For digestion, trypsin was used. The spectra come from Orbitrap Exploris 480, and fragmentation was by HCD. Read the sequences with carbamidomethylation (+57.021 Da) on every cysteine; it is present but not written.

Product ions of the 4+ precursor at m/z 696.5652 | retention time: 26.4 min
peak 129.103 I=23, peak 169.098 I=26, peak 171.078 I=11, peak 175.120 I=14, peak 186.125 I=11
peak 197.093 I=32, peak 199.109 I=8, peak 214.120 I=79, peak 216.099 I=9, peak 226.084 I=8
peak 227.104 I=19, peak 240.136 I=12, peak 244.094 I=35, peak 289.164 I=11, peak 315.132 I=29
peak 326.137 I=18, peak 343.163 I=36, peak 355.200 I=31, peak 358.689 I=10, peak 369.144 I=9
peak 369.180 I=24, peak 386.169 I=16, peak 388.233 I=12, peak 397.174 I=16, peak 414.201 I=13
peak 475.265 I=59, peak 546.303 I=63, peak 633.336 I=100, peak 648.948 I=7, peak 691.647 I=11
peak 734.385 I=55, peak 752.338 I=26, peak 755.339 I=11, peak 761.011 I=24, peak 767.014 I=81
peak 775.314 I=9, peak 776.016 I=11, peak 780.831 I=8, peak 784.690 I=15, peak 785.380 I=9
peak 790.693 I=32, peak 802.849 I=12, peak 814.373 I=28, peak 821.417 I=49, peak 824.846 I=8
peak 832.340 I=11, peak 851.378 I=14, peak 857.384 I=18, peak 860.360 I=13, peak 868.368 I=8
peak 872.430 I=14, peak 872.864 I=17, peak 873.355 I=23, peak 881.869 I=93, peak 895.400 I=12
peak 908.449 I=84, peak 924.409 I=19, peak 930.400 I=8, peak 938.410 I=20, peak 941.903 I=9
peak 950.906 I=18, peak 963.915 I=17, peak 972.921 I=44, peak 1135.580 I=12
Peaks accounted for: 175.120 y1 +R, 289.164 y2 +N, 388.233 y3 +V, 475.265 y4 +S, 546.303 y5 +A, 633.336 y6 +S, 734.385 y7 +T, 821.417 y8 +S, 908.449 y9 +S, 1135.580 y12 +GGI, 802.849 y17++, 860.360 y18++ +D, 972.921 y20++ +PQ, 691.647 y21+++ +K, 767.014 y23+++ +PE, 790.693 y24+++ +A, 814.373 y25+++ +A, 857.384 y26+++ +E, 895.400 y27+++ +N, 214.120 b2 +VN, 343.163 b3 +E, 414.201 b4 +A, 824.846 b16++, 881.869 b18++ +GG, 938.410 b19++ +I, 358.689 y7-H2O++, 963.915 y20-H2O++, 197.093 b2-NH3, 326.137 b3-NH3, 397.174 b4-NH3, 872.864 b18-H2O++, 873.355 b18-NH3++, 186.125 a2, 169.098 int AP, 199.109 int PE-CO, 216.099 int NE-CO, 226.084 int NE-H2O, 227.104 int PE, 240.136 int AAP, 244.094 int NE, 315.132 int NEA, 355.200 int PEK, 369.180 int EAAP, 386.169 int NEAA
Plausible peptides:
1. VNEAAPEKPQDDSGTAGGISSTSASVNR with a calcium ion in place of two protons (+37.947 Da); the site is not settled | 90%